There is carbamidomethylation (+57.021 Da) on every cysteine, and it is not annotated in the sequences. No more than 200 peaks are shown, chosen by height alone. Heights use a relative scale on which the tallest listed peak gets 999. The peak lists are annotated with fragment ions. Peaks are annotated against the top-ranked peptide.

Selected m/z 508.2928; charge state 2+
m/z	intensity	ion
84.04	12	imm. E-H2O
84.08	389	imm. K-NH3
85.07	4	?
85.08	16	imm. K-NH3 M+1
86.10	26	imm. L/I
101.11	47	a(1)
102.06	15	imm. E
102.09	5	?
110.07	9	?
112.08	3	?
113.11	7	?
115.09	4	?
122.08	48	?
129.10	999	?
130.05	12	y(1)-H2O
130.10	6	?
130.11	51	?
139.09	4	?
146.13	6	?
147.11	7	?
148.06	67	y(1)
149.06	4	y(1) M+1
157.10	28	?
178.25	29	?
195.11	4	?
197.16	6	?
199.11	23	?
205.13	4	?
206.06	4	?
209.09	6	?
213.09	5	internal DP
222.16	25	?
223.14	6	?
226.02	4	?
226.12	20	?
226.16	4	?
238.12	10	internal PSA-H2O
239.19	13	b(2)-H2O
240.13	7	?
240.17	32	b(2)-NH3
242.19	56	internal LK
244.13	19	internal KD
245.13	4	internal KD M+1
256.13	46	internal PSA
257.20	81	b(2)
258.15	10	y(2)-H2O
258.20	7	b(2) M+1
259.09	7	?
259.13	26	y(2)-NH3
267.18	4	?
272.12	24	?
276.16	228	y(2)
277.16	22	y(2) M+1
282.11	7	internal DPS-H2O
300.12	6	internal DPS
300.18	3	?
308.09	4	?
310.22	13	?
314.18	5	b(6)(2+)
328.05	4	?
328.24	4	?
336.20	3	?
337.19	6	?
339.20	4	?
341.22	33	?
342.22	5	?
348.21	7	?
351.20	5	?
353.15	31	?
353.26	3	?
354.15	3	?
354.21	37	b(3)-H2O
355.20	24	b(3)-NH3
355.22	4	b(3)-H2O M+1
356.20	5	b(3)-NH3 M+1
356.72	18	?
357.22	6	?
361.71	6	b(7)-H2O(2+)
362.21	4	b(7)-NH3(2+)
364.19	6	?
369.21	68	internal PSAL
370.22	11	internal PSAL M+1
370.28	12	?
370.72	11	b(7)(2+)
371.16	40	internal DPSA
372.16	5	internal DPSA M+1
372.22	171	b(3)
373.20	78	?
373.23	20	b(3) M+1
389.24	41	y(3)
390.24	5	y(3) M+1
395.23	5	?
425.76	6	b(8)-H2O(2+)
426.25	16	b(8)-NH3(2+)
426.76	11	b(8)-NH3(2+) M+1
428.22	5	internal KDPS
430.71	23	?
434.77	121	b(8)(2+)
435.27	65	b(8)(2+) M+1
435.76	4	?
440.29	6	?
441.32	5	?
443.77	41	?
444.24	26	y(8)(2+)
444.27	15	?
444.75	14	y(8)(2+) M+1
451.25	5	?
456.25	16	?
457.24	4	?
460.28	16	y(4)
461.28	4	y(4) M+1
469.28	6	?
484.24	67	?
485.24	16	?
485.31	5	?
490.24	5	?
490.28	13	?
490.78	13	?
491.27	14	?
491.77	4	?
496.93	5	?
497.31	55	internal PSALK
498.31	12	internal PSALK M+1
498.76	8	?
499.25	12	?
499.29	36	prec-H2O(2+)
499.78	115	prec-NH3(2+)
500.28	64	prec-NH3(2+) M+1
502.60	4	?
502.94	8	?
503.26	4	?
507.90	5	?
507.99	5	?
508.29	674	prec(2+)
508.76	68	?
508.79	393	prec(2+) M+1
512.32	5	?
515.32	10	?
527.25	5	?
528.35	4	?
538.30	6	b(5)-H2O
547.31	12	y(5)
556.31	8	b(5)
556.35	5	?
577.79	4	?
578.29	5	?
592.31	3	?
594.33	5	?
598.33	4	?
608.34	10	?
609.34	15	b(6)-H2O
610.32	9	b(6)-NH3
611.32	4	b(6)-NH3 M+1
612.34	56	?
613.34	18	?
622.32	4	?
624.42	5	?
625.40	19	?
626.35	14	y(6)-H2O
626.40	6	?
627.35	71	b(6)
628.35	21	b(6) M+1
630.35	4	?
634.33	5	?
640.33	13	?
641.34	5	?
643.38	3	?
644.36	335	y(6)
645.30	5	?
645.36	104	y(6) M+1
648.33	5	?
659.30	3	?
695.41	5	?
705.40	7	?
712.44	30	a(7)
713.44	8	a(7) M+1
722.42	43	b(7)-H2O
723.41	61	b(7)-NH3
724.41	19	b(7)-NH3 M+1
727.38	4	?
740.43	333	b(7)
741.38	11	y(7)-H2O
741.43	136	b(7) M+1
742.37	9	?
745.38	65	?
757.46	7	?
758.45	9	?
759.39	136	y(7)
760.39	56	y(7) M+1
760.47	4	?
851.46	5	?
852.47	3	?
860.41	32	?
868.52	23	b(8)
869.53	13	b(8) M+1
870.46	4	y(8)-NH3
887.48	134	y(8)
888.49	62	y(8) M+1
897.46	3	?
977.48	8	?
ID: KKDPSALKE
Assignment confidence: very strong
Could also be: none close
Precursor error: +0.1 ppm; Share of listed intensity explained: 67%; Bond coverage: 8 of 8; Protein match: rRNA-processing protein FCF1 homolog (FCF1, Q9Y324); Residues: 37-45; Residues the ladder does not order: none

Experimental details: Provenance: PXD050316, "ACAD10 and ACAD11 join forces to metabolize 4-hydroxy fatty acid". Organism of origin: Homo sapiens. Sample conditions: material: cell lysate affinity pull-down; extract: anti-HA pull-down. Digested with Glu-C. Fragmentation by HCD; spectra measured on Orbitrap Fusion Lumos.